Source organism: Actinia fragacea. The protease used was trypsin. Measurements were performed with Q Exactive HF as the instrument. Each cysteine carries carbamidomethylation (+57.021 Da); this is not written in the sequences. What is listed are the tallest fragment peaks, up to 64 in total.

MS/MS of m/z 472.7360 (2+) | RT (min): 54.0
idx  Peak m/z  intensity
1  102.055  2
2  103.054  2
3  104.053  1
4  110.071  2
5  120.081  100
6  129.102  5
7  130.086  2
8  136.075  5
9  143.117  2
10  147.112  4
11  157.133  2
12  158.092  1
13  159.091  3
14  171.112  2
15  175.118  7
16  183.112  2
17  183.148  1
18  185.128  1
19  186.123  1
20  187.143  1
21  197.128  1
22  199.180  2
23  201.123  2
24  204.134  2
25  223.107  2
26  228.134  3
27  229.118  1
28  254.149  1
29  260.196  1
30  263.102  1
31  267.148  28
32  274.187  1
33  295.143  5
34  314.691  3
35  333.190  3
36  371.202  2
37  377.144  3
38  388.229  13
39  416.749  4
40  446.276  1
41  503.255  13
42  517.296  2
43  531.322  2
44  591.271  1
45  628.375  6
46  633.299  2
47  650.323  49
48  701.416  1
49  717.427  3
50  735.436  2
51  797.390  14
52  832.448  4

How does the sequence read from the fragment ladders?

Precursor: m/z 472.7360; charge: 2+; neutral mass: 943.457 Da.

Here is the y series, read from the C-terminus and starting from water plus a proton (19.018):
y1 175.118: +156.100 = R
y2 274.187: +99.069 = V
y3 388.229: +114.042 = N
y4 503.255: +115.026 = D
y5 650.323: +147.068 = F
y6 797.390: +147.067 = F
End of the y ladder to MH+: 147.07 = F

Answer: the peptide is FFFDNVR, with calculated mass 943.455 Da.

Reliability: high
What each peak is:
120.08	imm(F)
158.09	y1-NH3
175.12	y1
263.10	int. FD
267.15	a2
274.19	y2
295.14	b2
371.20	y3-NH3
377.14	int. FDN
388.23	y3
503.26	y4
633.30	y5-NH3
650.32	y5
797.39	y6